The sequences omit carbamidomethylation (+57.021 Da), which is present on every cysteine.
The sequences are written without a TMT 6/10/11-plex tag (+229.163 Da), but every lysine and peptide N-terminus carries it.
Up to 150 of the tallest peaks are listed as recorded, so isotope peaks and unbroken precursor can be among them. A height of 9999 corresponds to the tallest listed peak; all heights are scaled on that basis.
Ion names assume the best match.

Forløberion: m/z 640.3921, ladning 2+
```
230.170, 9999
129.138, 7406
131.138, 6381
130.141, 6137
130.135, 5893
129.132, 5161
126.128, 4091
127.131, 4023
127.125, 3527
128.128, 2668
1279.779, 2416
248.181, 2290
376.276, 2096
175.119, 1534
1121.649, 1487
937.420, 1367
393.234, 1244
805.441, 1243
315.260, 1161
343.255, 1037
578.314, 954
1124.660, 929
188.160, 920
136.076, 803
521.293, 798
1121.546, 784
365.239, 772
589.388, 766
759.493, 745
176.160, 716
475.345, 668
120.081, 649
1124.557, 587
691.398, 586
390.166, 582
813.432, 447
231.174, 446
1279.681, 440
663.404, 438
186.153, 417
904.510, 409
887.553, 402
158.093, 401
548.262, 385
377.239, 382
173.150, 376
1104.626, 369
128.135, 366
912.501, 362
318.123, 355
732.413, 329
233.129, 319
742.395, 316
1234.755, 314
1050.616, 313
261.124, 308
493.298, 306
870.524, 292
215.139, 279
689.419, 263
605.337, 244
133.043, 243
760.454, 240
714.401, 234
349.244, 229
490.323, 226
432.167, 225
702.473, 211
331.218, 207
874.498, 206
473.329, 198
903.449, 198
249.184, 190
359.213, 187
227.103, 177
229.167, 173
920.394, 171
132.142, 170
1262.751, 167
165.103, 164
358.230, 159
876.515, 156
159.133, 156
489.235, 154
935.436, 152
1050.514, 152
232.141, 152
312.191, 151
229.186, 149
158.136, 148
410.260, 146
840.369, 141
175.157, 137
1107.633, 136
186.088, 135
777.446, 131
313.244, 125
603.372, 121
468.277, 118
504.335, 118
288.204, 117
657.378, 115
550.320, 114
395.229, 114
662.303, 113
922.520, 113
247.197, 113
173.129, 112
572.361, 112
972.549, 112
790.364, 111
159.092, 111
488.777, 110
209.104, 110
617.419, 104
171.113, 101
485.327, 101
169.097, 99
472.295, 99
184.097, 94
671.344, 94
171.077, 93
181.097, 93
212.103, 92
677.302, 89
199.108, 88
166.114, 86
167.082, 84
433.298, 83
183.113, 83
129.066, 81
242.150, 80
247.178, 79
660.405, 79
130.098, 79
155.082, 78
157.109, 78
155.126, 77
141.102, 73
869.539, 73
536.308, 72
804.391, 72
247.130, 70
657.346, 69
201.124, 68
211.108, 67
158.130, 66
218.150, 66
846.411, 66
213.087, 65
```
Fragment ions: y1 +K (376.276); y2 +V (475.345); y3 +N (589.388); y4 +L (702.473); y5 +G (759.493); y6 +Q (887.553); b1 +Y (393.234); b2 +Q (521.293); b3 +G (578.314); b4 +L (691.398); b5 +N (805.441); b6 +V (904.510); y3-NH3 (572.361); y6-NH3 (870.524); a1 (365.239); a2 (493.298); a3 (550.320); a4 (663.404); a5 (777.446); a6 (876.515); precursor (1279.779); imm Y (136.076); intact tag (230.170); tag reporter (126.128); tag reporter (127.125); tag reporter (127.131); tag reporter (128.128); tag reporter (128.135); tag reporter (129.132); tag reporter (129.138); tag reporter (130.135); tag reporter (130.141); tag reporter (131.138); tag reporter iso1 (132.142); intact tag iso1 (231.174)
Top hit: YQGLNVK (confident, 99%)
Mods: only the fixed ones | Theoretical neutral mass: 1278.7702 Da | Mass error: -0.4 ppm | Cleavages seen: 6 of 6 | Neutral mass: 1278.770 Da | Order taken from the database: none

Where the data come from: Experimental condition: organism: Eulimnogammarus cyaneus; material: whole body; mixed conditions: heat shock (24.6 °C, 24 h), control 6 °C before and after exposition, pooled reference. Enzyme: trypsin. Acquisition was done on Q Exactive. Processing: isotope clusters collapsed and converted to charge 1; other peaks left as measured.